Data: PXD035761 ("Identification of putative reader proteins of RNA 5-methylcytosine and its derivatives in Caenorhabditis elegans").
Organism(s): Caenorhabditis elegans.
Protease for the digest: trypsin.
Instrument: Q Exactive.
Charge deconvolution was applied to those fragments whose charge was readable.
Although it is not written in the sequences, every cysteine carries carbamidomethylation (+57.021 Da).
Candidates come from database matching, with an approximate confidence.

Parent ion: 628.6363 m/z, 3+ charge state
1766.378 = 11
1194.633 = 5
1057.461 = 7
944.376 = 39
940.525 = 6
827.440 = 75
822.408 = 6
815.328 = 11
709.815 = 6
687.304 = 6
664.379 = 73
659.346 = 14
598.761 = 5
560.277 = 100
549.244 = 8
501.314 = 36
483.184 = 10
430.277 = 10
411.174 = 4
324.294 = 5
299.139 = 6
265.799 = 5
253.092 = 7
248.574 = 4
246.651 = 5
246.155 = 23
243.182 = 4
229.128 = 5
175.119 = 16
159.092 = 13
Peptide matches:
1. DHETFANELYYAALAR [0.99]
PTMs: none; Formula: C85H122N22O27; Precursor mass error: +1.1 ppm; Protein: UBR-type domain-containing protein (ubr-4, A0A0S4XR36); Location: 194-209; Taxon: Caenorhabditis elegans; Neutral mass: 1882.887 Da
Fragment annotation: y7 = 827.440; y6 = 664.379; b8 = 944.376; y5 = 501.314; y2 = 246.155; y1 = 175.119; b7 = 815.328; y4 = 430.277; b4 = 483.184; b2 = 253.092; b9 = 1057.461; y8 = 940.525; y2-NH3 = 229.128